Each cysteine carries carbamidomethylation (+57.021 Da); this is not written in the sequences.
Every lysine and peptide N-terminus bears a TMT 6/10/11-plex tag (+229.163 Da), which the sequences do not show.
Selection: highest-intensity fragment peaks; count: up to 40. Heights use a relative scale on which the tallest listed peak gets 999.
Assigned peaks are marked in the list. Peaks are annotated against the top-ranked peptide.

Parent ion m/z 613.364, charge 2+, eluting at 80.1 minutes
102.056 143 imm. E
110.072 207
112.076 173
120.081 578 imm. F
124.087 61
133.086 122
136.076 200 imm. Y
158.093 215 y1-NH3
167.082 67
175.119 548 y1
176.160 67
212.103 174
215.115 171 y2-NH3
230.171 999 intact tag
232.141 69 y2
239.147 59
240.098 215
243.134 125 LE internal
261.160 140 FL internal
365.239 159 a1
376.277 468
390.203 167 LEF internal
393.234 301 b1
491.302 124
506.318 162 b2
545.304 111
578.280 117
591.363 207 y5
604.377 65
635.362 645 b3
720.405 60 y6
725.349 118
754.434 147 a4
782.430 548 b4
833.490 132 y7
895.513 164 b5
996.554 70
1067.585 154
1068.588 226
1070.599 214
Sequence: YLEFLVGR - 99%
Molecular formula: C56[13C]4H93N12[15N]O14
Calculated monoisotopic mass: 1224.7069 Da
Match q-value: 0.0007
Source protein: Obscurin (Obscn, A2AAJ9)
Location: 6730-6737
Taxon: Mus musculus
Observed mass: 1224.713 Da

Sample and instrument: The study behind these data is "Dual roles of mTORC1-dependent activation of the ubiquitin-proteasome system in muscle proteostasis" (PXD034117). The biological source of the sample is Mus musculus. Recorded for this sample: material: skeletal muscle. The proteins had been digested by trypsin. Note that the instrument was Q Exactive HF.